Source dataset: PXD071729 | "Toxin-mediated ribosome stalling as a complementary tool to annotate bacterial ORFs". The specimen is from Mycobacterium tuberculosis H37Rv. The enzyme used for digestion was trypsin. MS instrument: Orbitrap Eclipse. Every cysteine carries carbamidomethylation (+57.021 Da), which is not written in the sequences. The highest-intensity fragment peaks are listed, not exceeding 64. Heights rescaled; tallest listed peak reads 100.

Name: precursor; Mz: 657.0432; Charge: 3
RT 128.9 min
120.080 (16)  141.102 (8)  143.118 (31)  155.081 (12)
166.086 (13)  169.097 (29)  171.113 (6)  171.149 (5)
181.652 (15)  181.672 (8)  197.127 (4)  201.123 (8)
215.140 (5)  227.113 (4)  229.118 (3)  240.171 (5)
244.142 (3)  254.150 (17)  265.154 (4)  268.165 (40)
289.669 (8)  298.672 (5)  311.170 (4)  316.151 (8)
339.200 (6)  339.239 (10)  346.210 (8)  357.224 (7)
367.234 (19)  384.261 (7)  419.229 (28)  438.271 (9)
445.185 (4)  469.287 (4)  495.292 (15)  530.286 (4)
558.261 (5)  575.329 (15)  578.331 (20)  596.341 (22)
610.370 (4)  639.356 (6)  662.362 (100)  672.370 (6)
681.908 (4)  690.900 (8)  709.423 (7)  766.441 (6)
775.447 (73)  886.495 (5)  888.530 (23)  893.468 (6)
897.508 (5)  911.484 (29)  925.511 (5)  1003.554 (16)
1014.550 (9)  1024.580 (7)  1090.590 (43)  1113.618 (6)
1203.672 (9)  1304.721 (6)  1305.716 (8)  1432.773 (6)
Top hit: AVPAVVQTLSDLLSRPGVF [near certain]
Modifications: none | Chemical formula: C90H149N23O26 | Monoisotopic mass: 1968.1044 Da | Precursor error: +1.7 ppm | Matched intensity: 74% | Cleavages seen: 16 of 18 | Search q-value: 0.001 | From protein: Conserved protein (Rv3683, I6X827) | Protein positions: 95-113 | Taxon: Mycobacterium tuberculosis | Observed mass: 1968.108 Da | Termini: one end was not made by the enzyme | Stretches of unproven order: A1-V2, P16-G17
Peak annotations: 120.080 = F immonium; 141.102 = int PA-28; 143.118 = a2; 155.081 = int PG; 166.086 = y1; 169.097 = int PA; 171.113 = b2; 197.127 = int VP; 201.123 = int LS; 215.140 = int TL; 229.118 = int DL; 240.171 = a3; 244.142 = int SR; 254.150 = int PGV; 265.154 = y2; 268.165 = b3; 316.151 = int LSD; 339.200 = b4; 357.224 = int LSR; 367.234 = int VPAV; 419.229 = y4; 438.271 = b5; 495.292 = int PAVVQ; 575.329 = y5; 596.341 = int PAVVQT; 662.362 = y6; 766.441 = b8; 775.447 = y7; 888.530 = y8; 1003.554 = y9; 1090.590 = y10; 1203.672 = y11; 1304.721 = y12; 1305.716 = y12 isotope; 1432.773 = y13